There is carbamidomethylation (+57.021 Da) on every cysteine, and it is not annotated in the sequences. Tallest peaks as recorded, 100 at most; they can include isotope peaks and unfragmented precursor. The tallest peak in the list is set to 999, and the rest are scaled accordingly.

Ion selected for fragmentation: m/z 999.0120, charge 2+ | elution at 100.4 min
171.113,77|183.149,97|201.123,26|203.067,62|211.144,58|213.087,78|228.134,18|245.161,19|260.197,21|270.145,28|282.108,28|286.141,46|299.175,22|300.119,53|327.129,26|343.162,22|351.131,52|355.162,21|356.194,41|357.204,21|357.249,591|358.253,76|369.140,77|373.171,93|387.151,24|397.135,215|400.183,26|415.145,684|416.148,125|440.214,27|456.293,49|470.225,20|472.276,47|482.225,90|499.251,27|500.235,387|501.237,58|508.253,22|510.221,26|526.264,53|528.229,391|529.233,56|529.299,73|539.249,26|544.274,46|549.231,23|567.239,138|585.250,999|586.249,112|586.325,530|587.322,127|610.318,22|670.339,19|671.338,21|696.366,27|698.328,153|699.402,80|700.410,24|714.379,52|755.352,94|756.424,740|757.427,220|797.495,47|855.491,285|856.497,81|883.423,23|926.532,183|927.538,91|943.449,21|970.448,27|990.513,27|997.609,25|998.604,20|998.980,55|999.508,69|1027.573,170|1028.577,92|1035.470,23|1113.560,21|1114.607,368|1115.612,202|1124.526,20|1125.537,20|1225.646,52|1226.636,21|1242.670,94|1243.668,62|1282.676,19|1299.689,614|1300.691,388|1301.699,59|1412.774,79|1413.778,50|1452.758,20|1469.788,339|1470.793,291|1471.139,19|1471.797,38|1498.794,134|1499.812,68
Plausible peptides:
* [-17.0265]-QTSDIGLGQSTAVGIGGDPIK - 0.99
Modifications: cyclisation to pyroglutamate on the N-terminus
Monoisotopic mass: 1996.0113 Da
Explained intensity: 87%
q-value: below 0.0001
Source protein: Succinate--CoA ligase [ADP-forming] subunit alpha (sucD, Q5LXC5)
Protein's organism: Ruegeria pomeroyi
Precursor neutral mass: 1996.009 Da
Peak annotations: 171.113 internal IG, 183.149 internal PI-CO, 203.067 internal SD, 211.144 internal PI, 213.087 b2, 228.134 internal GLG, 260.197 y2, 282.108 b3-H2O, 286.141 internal DIG, 300.119 b3, 327.129 internal GGDP, 343.162 internal IGGD, 356.194 internal GLGQ, 357.249 y3, 358.253 y3 iso1, 373.171 internal SDIG, 387.151 a4, 397.135 b4-H2O, 415.145 b4, 416.148 b4 iso1, 472.276 y4, 500.235 a5, 501.237 a5 iso1, 510.221 b5-H2O, 528.229 b5, 529.233 b5 iso1, 529.299 y5, 567.239 b6-H2O, 585.250 b6, 586.249 b6 iso1, 586.325 y6, 670.339 a7, 698.328 b7, 699.402 y7, 700.410 y7 iso1, 755.352 b8, 756.424 y8, 757.427 y8 iso1, 855.491 y9, 856.497 y9 iso1, 883.423 b9, 926.532 y10, 927.538 y10 iso1, 970.448 b10, 1027.573 y11, 1028.577 y11 iso1, 1114.607 y12, 1115.612 y12 iso1, 1124.526 b12-H2O, 1125.537 b12-H2O iso1, 1225.646 y13-NH3, 1242.670 y13, 1243.668 y13 iso1, 1282.676 y14-NH3, 1299.689 y14, 1300.691 y14 iso1, 1301.699 y14 iso2, 1412.774 y15, 1413.778 y15 iso1, 1452.758 y16-NH3, 1469.788 y16, 1470.793 y16 iso1, 1471.797 y16 iso2

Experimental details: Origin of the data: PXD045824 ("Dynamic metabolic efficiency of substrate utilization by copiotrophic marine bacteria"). The study covers Alteromonas macleodii and Ruegeria pomeroyi DSS-3. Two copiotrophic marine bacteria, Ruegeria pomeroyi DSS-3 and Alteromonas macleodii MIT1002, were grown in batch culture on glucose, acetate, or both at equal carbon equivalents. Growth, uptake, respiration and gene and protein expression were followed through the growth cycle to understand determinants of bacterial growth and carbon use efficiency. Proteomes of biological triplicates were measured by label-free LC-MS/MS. Digestion of the proteins employed trypsin. MS instrument: Orbitrap Fusion.